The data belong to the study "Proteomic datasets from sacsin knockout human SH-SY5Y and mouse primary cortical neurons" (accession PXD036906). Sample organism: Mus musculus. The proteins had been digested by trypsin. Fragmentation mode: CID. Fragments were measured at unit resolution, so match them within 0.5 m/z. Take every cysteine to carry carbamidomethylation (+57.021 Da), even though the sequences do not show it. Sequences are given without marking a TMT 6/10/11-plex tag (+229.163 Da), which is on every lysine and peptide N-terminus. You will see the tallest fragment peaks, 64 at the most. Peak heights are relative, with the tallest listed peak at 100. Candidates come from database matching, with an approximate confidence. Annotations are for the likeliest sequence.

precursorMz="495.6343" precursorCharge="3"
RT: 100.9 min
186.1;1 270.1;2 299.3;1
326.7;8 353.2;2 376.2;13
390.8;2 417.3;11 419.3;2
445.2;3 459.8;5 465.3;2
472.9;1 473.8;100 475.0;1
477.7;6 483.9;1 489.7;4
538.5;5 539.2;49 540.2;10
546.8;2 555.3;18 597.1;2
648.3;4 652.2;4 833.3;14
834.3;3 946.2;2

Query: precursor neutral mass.
In daltons, 1483.881, from (m/z − 1.00728) × 3.

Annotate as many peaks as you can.
376.2 y1; 539.2 y2; 652.2 y3; 326.7 y3^2+; 648.3 b4; 833.3 b6; 417.3 b6^2+; 473.8 b7^2+; 555.3 b8^2+; 489.7 parent-18^3+; 540.2 y2 13C; 834.3 b6 13C

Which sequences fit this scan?
LSAFGQIYK, 0.99

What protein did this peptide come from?
Spermatid perinuclear RNA-binding protein (Strbp, Q91WM1), residues 316 to 324.

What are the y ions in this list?
y1, y2 and y3.